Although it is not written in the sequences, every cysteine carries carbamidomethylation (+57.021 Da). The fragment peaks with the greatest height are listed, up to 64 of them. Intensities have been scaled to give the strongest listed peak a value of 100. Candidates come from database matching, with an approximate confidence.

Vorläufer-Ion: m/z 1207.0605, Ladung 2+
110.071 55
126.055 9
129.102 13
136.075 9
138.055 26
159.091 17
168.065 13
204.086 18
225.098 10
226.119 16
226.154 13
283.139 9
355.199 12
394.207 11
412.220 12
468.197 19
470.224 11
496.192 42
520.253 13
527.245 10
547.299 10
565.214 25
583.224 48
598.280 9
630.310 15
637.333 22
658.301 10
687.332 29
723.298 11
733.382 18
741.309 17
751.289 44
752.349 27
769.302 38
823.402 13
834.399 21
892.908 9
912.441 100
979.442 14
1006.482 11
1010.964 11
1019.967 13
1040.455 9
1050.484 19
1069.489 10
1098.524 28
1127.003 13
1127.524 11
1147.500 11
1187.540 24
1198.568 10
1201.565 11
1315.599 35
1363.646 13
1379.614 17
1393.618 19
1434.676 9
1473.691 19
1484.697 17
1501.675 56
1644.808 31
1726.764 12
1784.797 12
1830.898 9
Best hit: DGWHSWPIAHQWPQGPSAVDAA
Posterior probability: 99%
Other candidates: none
Modifications: none | Formula: C111H149N31O31 | Theoretical neutral mass: 2412.1036 Da | Precursor error: +1.2 ppm | Explained intensity: 68% | Protein's organism: Homo sapiens | Measured neutral mass: 2412.106 Da
Fragment matches: 630.31 y7; 687.33 y8; 912.44 y10; 1098.52 y11; 1363.65 y13; 1434.68 y14; 1644.81 y16; 1830.90 y17; 496.19 b4; 583.22 b5; 769.30 b6; 979.44 b8; 1050.48 b9; 1187.54 b10; 1315.60 b11; 658.30 b11^2; 1501.68 b12; 1726.76 b14; 1019.97 b18^2; 1069.49 b19^2; 1127.00 b20^2; 565.21 b5-18; 751.29 b6-18; 1010.96 b18-18^2; 468.20 a4; 741.31 a6; 225.10 internal HS; 226.12 internal PQ; 283.14 internal PQG; 355.20 internal PSAV; 470.22 internal PSAVD; 547.30 internal PIAHQ; 733.38 internal PIAHQW; 110.07 Imm-H; 159.09 Imm-W

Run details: Sample source (organism): Homo sapiens. Sample conditions: material: urine; clinical group: healthy; extract: protein fraction (ultrafiltration retentate, digested); fraction: fraction 6; method: LC-MS/MS, Q Exactive. Fragmented by HCD.